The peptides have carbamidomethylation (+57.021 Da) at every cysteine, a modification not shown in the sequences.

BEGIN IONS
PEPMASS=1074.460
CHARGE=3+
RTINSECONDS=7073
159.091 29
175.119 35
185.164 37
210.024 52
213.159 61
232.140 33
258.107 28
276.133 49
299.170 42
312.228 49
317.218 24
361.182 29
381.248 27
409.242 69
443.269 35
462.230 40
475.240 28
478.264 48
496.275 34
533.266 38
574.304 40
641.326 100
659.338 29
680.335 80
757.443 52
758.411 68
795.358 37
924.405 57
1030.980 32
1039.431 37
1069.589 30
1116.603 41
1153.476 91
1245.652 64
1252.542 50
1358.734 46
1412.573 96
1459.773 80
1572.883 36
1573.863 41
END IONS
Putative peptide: QEEGCFISIFQEQNVCVNDEDFATEGR
P(correct): 99%
PTMs: only the fixed ones
Calculated mass: 3220.3714 Da
Cleavages seen: 13 of 26
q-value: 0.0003
Source protein: Complement component C6 (CO6, C0H9G0)
Protein's organism: Salmo salar
Measured neutral mass: 3220.358 Da
Stretches of unproven order: Q1-E2, E3-V15
Assignments:
175.12  y1
232.14  y2
258.11  b2
361.18  y3
462.23  y4
533.27  y5
680.34  y6
795.36  y7
924.41  y8
1039.43  y9
1153.48  y10
1252.54  y11
1412.57  y12
Looks chimeric with: IVVMMITLENEVTELQKR, charge 2, m/z 1073.58; its peaks: b2 213.16, b3 312.23, b4 443.27, b5 574.30, y9 1116.60, y11 1358.73, y12 1459.77

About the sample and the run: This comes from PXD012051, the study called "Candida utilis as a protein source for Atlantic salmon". This one is from Salmo salar. The sample: material: blood plasma. Enzyme used for proteolysis: trypsin. Note that the instrument was Q Exactive.